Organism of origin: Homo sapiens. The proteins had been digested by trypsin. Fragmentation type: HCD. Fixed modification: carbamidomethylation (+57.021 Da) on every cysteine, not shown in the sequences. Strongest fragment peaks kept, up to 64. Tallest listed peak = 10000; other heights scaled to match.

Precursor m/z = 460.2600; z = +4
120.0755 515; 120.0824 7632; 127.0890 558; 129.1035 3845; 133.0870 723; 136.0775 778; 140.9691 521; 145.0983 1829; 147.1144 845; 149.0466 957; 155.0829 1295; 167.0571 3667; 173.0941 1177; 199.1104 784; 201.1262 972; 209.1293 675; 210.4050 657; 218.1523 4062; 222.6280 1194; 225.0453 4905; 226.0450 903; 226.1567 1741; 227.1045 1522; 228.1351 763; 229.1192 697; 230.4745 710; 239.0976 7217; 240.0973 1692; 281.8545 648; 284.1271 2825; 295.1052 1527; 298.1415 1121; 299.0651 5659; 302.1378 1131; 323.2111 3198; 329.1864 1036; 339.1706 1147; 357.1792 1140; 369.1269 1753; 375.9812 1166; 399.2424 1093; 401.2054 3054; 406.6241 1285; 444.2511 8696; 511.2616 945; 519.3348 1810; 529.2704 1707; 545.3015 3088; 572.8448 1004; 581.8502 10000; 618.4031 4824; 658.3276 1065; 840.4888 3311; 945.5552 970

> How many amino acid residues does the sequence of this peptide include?
It has 17 residues.

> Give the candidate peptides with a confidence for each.
ATEVQFPPKPVVTPEAK
Confidence: secure

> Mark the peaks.
120.08 is Imm-F, 129.10 is y1-H2O, 145.10 is a2, 147.11 is y1, 155.08 is b2-H2O, 173.09 is b2, 199.11 is internal TP, 201.13 is y2-NH3, 218.15 is y2, 222.63 is y4 2+, 226.16 is internal PK, 227.10 is internal PE, 228.14 is internal VQ, 229.12 is internal EV, 284.13 is b3-H2O, 298.14 is internal PEA, 302.14 is b3, 323.21 is internal PPK, 329.19 is y3-H2O, 339.17 is internal EVQ-H2O, 357.18 is internal EVQ, 401.21 is b4, 444.25 is y4, 511.26 is b5-H2O, 519.33 is internal PPKPV, 529.27 is b5, 545.30 is y5, 572.84 is y11-H2O 2+, 581.85 is y11 2+, 618.40 is internal PPKPVV, 658.33 is b6-H2O, 840.49 is y8